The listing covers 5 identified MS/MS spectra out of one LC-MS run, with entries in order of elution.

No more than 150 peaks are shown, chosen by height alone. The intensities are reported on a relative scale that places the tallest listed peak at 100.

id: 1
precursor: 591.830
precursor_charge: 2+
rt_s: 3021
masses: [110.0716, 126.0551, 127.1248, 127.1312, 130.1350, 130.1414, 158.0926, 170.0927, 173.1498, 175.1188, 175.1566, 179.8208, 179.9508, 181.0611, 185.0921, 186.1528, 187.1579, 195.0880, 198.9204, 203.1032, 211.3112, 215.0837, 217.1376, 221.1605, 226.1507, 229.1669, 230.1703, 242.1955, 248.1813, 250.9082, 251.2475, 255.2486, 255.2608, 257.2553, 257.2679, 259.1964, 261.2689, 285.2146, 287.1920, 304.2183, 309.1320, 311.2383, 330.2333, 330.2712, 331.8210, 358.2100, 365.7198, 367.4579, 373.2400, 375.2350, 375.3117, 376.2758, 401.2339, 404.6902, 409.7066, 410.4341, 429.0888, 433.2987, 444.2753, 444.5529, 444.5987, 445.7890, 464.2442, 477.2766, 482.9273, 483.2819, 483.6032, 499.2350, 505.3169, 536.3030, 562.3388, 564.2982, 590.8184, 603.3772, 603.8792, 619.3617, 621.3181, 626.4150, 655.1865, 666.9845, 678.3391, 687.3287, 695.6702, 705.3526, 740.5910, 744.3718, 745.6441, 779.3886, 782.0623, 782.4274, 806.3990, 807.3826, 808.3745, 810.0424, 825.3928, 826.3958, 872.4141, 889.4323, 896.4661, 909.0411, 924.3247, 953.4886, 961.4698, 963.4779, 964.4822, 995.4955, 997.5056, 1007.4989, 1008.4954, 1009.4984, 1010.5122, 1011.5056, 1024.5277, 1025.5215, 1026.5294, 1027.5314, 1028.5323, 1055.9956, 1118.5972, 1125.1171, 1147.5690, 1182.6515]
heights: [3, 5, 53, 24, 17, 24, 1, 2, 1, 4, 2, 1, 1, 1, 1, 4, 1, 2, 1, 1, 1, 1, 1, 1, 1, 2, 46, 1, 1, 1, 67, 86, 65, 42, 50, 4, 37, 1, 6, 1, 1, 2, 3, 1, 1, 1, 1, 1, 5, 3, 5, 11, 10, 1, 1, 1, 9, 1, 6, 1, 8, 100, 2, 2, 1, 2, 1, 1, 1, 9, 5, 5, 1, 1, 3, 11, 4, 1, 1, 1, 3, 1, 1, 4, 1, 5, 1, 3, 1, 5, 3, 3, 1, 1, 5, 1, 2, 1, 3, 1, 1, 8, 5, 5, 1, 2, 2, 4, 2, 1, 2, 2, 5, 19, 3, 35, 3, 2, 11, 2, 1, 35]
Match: [TMT6plex]-GNYGGEK[TMT6plex]
How sure: high
From protein: Solute carrier family 35 member B1 (A0A3Q2G6P3)
What each peak is: 127.1248 reporter | 127.1312 reporter | 130.1350 reporter | 130.1414 reporter | 230.1703 tag ion | 259.1964 a1 | 287.1920 b1 | 373.2400 a2 | 376.2758 y1 | 401.2339 b2 | 505.3169 y2 | 536.3030 a3 | 562.3388 y3 | 564.2982 b3 | 619.3617 y4 | 621.3181 b4 | 678.3391 b5 | 779.3886 a6 | 782.4274 y5 | 807.3826 b6 | 896.4661 y6 | 1182.6515 p

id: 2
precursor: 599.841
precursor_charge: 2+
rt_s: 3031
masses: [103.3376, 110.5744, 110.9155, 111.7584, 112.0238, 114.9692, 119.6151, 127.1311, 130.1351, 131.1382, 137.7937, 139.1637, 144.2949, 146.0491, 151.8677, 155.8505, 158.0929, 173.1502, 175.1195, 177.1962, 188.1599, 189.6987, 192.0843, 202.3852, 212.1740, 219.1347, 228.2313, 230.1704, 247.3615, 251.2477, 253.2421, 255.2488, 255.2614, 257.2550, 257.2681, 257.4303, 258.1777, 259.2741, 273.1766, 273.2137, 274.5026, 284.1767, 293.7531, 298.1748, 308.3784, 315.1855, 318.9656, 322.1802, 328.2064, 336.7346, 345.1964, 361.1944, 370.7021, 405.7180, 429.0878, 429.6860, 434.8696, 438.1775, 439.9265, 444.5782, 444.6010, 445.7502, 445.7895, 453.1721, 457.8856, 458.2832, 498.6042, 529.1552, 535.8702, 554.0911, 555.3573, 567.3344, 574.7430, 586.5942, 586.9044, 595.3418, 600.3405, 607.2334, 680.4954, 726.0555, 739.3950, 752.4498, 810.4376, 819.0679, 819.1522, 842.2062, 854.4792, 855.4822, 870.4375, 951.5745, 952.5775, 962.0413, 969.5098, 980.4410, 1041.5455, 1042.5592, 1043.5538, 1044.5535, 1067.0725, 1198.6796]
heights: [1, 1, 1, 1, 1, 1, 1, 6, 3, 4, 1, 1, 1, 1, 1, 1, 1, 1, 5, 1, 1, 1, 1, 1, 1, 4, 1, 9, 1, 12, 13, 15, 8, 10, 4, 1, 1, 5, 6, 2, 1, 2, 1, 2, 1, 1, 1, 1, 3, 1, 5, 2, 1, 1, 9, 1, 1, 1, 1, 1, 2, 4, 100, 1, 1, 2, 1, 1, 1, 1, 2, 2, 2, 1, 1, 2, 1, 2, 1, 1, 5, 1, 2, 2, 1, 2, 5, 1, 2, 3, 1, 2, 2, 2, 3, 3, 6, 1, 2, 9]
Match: [TMT6plex]-DLHSGALTR
How sure: high
From protein: 2-oxo-4-hydroxy-4-carboxy-5-ureidoimidazoline decarboxylase (A0A3Q2CLX0)
What each peak is: 127.1311 reporter | 130.1351 reporter | 131.1382 reporter | 158.0929 y1-17 | 175.1195 y1 | 230.1704 tag ion | 345.1964 b1 | 361.1944 b5-18^2 | 405.7180 b6^2 | 458.2832 b2 | 567.3344 a3 | 595.3418 b3 | 739.3950 b5 | 810.4376 b6 | 854.4792 y8 | 855.4822 y8 isotope | 1198.6796 p

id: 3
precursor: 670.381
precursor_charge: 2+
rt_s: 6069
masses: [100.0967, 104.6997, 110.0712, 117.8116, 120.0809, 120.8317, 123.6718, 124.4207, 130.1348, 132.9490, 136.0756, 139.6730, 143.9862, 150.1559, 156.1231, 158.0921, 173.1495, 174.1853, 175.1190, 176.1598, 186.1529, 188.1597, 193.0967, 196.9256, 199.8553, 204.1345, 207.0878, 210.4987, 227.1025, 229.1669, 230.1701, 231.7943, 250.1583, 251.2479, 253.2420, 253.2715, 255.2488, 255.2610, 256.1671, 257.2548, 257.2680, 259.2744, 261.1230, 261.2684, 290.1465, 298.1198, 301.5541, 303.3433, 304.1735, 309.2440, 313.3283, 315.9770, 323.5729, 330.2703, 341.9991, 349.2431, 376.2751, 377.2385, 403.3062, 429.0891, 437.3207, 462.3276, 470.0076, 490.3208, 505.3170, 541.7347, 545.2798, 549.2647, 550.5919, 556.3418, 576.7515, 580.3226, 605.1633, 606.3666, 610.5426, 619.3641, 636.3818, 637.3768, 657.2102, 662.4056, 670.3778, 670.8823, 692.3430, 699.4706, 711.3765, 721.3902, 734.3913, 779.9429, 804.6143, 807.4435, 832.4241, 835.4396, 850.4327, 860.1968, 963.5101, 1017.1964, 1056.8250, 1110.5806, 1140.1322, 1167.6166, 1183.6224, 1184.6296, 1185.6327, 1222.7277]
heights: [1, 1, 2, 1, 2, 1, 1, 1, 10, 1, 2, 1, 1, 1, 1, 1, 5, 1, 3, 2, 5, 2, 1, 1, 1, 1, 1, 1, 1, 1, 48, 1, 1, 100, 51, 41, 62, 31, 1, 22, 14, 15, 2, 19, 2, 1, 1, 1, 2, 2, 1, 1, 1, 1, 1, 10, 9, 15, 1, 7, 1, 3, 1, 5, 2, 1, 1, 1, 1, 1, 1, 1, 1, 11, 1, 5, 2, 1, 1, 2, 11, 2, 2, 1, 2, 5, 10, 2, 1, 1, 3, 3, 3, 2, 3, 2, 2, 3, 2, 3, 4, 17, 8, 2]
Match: [TMT6plex]-FLEDTEK[TMT6plex]
How sure: high
From protein: Leukocyte elastase inhibitor (A0A3Q2CFD5)
What each peak is: 120.0809 immonium F | 130.1348 reporter | 230.1701 tag ion | 349.2431 a1 | 376.2751 y1 | 377.2385 b1 | 462.3276 a2 | 490.3208 b2 | 505.3170 y2 | 606.3666 y3 | 619.3641 b3 | 670.3778 p^2 | 670.8823 p^2 isotope | 721.3902 y4 | 734.3913 b4 | 807.4435 a5 | 832.4241 y5-18 | 835.4396 b5 | 850.4327 y5 | 963.5101 y6

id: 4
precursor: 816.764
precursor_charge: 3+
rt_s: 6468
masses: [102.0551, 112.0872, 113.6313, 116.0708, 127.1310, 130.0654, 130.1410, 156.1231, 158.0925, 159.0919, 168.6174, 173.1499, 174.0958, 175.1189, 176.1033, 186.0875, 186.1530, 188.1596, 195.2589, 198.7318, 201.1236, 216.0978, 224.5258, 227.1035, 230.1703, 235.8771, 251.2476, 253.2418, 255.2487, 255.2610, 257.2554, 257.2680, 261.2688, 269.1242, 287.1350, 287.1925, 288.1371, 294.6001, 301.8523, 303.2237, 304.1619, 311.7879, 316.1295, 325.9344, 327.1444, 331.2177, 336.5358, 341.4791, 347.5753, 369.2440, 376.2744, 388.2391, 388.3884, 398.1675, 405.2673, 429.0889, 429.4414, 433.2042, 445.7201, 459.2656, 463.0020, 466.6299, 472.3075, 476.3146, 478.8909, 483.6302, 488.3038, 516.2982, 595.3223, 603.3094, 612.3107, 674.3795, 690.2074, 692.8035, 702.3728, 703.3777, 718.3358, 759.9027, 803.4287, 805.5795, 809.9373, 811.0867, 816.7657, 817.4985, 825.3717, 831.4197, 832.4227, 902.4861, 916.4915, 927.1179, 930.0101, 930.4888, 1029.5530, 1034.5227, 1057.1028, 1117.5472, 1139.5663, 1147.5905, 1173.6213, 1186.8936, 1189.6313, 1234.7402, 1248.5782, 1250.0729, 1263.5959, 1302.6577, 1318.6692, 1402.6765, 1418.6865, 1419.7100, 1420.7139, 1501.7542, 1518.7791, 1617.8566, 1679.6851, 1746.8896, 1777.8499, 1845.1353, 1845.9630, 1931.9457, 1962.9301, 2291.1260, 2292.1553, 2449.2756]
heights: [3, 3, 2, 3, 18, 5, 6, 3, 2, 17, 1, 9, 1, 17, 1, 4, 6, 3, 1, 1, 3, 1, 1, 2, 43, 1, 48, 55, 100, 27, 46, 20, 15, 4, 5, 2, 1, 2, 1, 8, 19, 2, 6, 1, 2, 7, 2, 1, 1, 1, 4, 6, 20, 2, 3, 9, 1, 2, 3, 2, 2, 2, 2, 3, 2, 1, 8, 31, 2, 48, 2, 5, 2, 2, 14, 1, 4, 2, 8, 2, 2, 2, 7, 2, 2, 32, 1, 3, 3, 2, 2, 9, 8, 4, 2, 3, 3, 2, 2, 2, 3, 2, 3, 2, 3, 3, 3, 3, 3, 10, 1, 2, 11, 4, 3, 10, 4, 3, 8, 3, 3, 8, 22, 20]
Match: [TMT6plex]-TGQWEVVTENK[TMT6plex]DGLEER
How sure: very high
From protein: Flavin-containing monooxygenase (A0A3Q2DPN1)
What each peak is: 102.0551 immonium E | 112.0872 immonium R-17 | 127.1310 reporter | 130.1410 reporter | 158.0925 y1-17 | 159.0919 immonium W | 175.1189 y1 | 230.1703 tag ion | 287.1350 y2-17 | 288.1371 y2-17 isotope | 303.2237 a1 | 304.1619 y2 | 331.2177 b1 | 388.2391 b2 | 433.2042 y3 | 488.3038 a3 | 516.2982 b3 | 595.3223 y8^2 | 603.3094 y5 | 674.3795 a4 | 702.3728 b4 | 703.3777 b4 isotope | 718.3358 y6 | 759.9027 y11^2 | 803.4287 a5 | 811.0867 p-17^3 | 816.7657 p^3 | 831.4197 b5 | 832.4227 b5 isotope | 930.4888 b6 | 1029.5530 b7 | 1189.6313 y8 | 1318.6692 y9 | 1419.7100 y10 | 1420.7139 y10 isotope | 1501.7542 y11-17 | 1518.7791 y11 | 1617.8566 y12 | 1746.8896 y13 | 1845.9630 b12

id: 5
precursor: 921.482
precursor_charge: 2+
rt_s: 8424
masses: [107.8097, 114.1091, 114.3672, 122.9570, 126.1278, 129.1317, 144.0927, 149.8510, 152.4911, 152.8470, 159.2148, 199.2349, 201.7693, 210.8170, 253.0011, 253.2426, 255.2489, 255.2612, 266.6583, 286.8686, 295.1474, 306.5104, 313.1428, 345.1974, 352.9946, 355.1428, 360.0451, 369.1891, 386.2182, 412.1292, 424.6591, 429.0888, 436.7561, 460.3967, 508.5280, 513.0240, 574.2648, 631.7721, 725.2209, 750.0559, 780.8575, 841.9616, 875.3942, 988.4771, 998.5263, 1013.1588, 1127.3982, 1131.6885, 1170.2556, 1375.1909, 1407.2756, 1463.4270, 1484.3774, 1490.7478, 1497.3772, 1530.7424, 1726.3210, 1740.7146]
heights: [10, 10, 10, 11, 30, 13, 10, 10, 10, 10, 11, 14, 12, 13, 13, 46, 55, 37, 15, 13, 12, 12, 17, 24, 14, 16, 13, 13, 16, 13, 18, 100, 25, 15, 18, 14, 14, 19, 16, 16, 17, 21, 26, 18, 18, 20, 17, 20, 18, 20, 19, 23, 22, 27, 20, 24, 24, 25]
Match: [TMT6plex]-DNDDSVIQLLNPNR
How sure: high
What each peak is: 126.1278 reporter | 129.1317 reporter | 345.1974 b1 | 369.1891 y3-17 | 386.2182 y3 | 574.2648 b3 | 875.3942 b6 | 988.4771 b7

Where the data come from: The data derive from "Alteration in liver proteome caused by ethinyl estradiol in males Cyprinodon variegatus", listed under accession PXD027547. Species: Cyprinodon variegatus. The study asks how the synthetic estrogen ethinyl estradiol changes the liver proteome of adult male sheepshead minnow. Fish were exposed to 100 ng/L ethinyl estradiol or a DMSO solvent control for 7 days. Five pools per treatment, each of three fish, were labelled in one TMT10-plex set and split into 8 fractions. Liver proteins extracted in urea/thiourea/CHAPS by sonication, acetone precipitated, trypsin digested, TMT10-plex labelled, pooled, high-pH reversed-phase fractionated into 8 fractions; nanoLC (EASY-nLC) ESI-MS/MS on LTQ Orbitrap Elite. Sample details: run type: fraction series; material: liver; sex: male; TMT mix: 5 ethinyl estradiol 100 ng/L pools and 5 solvent control (DMSO) pools; time: 7 days exposure. Proteins were digested with trypsin. The peptides were measured on LTQ Orbitrap Elite.